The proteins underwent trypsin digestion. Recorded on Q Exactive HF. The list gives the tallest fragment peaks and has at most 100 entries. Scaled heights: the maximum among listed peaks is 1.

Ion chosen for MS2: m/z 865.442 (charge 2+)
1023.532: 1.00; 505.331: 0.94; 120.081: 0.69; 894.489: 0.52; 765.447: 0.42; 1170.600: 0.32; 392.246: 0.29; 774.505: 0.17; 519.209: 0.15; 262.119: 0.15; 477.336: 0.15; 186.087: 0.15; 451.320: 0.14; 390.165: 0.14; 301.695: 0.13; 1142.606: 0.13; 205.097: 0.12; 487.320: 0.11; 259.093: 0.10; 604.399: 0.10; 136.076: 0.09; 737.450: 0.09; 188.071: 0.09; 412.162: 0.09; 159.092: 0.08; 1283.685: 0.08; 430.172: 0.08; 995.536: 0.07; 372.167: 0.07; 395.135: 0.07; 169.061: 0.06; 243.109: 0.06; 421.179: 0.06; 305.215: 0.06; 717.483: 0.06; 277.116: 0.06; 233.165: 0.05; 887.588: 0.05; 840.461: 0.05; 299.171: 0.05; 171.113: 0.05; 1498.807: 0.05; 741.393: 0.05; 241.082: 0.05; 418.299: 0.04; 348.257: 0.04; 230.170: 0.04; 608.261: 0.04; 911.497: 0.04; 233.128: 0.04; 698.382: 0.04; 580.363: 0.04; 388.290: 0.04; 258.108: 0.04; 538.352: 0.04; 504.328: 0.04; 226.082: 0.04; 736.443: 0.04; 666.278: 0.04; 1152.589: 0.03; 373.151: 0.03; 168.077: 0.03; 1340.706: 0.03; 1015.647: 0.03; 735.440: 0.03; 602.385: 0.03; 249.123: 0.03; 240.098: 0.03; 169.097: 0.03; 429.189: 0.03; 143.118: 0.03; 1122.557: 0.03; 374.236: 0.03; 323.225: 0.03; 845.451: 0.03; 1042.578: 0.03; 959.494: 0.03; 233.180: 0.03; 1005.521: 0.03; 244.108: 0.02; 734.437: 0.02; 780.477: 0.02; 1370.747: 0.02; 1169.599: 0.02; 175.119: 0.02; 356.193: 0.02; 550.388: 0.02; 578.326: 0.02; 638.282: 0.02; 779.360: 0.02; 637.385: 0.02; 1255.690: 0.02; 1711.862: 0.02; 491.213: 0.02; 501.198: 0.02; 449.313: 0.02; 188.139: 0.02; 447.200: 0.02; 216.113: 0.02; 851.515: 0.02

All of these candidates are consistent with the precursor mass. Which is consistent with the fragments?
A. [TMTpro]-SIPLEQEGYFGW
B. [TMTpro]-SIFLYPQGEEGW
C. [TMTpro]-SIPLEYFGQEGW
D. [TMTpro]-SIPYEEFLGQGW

D fits best. Matched fragment ions of the b and y series: 5 for A, 4 for B, 5 for C and 12 for D.

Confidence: 99%
Assigned peaks: imm F 120.081; imm Y 136.076; internal LG-28 143.118; imm W 159.092; internal LG 171.113; internal GQ 186.087; y1 205.097; internal EE-18 241.082; internal GQG 243.109; y2-18 244.108; internal EF-28 249.123; internal EE 259.093; y2 262.119; internal EF 277.116; internal LGQ 299.171; tag ion 305.215; internal LGQG 356.193; y3-18 372.167; y3-17 373.151; internal PYE 390.165; b1 392.246; y4-18 429.189; y4-17 430.172; y4 447.200; a2 477.336; b2-18 487.320; b2 505.331; internal PYEE 519.209; b3 602.385; internal PYEEF 666.278; a4 737.450; b4 765.447; internal PYEEFL 779.360; b5 894.489; a6 995.536; b6-18 1005.521; b6 1023.532; a7 1142.606; b7-18 1152.589; b7 1170.600; a8 1255.690; b8 1283.685; b9 1340.706